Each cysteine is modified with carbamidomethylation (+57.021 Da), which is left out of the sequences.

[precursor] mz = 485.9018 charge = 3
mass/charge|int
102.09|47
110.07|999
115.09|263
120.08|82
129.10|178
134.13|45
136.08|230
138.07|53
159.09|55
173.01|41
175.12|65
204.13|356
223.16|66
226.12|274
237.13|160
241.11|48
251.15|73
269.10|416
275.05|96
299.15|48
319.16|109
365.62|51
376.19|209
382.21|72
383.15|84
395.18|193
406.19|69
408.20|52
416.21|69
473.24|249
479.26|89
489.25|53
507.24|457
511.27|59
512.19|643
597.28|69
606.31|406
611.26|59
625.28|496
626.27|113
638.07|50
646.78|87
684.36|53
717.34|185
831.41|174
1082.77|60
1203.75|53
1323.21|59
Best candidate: MHNQ(+0.98)IPQVTSDGK
Assignment confidence: fairly confident, 90%
Alternatives: MHN(+0.98)QIPQVTSDGK (doubtful, 10%)
Calculated mass: 1454.6824 Da
Precursor mass error: +0.8 ppm
Matched intensity: 64%
Cleavages seen: 9 of 12
Taxon: Homo sapiens
Precursor neutral mass: 1454.684 Da
Residues the ladder does not order: M1-H2, P6-Q7, G12-K13
Peak labels (first sequence): 110.07 -> imm H; 129.10 -> y(1)-H2O; 204.13 -> y(2); 226.12 -> internal PQ; 241.11 -> a(2); 269.10 -> b(2); 319.16 -> y(3); 383.15 -> b(3); 406.19 -> y(4); 416.21 -> y(8)^2+; 507.24 -> y(5); 512.19 -> b(4); 597.28 -> a(5); 606.31 -> y(6); 625.28 -> b(5); 717.34 -> y(7)-NH3; 831.41 -> y(8)

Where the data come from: Organism of origin: Homo sapiens. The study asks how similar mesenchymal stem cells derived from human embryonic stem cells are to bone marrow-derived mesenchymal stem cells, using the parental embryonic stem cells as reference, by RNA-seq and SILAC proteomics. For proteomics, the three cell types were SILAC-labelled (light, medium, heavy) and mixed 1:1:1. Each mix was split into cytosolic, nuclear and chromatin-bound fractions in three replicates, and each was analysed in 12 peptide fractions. The sample: material: cultured cells; method: SILAC triplex (light, medium, heavy), Q Exactive HCD DDA; mixed cell types: embryonic stem cells, embryonic stem cell-derived MSC, bone marrow-derived MSC; extract: nuclear protein fraction; fraction: 7. Digestion was done with trypsin. The spectra were recorded with HCD fragmentation.